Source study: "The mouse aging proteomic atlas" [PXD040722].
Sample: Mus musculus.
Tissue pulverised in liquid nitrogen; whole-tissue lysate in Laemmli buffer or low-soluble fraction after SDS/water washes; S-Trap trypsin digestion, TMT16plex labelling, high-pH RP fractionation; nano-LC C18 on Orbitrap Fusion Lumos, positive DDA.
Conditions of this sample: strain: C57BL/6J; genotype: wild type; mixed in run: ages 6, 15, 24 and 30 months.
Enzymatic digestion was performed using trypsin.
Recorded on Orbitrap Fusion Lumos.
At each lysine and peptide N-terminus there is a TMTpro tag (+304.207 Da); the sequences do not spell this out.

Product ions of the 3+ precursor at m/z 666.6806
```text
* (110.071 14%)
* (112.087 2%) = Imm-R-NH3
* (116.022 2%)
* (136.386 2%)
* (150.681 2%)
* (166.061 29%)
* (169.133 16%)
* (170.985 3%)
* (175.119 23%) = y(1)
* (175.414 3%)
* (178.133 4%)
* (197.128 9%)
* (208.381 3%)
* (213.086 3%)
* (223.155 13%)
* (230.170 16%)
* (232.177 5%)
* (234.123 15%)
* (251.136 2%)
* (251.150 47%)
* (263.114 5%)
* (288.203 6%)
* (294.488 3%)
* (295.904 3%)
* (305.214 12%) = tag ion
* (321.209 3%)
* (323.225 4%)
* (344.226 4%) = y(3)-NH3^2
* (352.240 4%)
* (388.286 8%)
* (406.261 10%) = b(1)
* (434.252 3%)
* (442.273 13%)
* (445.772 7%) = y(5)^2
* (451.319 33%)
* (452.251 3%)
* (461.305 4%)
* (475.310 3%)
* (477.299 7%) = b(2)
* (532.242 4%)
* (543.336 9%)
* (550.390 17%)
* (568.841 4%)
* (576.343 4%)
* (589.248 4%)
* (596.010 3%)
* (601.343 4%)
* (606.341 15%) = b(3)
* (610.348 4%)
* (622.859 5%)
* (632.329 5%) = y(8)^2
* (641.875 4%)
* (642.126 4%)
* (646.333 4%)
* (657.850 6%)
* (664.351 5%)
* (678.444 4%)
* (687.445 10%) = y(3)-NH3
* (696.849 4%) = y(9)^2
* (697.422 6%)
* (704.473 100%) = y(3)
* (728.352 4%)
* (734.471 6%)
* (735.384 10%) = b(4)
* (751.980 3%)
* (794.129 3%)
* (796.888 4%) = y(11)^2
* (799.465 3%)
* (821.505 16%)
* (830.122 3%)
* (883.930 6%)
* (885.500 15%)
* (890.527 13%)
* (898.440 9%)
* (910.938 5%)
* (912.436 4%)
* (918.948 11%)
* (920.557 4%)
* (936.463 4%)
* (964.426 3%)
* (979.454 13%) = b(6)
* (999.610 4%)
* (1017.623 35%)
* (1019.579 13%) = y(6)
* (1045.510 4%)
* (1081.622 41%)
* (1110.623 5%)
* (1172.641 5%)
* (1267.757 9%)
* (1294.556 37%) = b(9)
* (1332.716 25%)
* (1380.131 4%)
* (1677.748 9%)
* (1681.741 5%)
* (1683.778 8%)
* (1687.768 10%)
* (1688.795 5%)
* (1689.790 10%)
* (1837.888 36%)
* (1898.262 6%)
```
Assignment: TAEEEDEADPKR 99%
Calculated mass: 1997.0199 Da; Mass error: +0.1 ppm; Measured neutral mass: 1997.020 Da; Order not fixed by the main ion series: E5-D6, A8-D9, P10-K11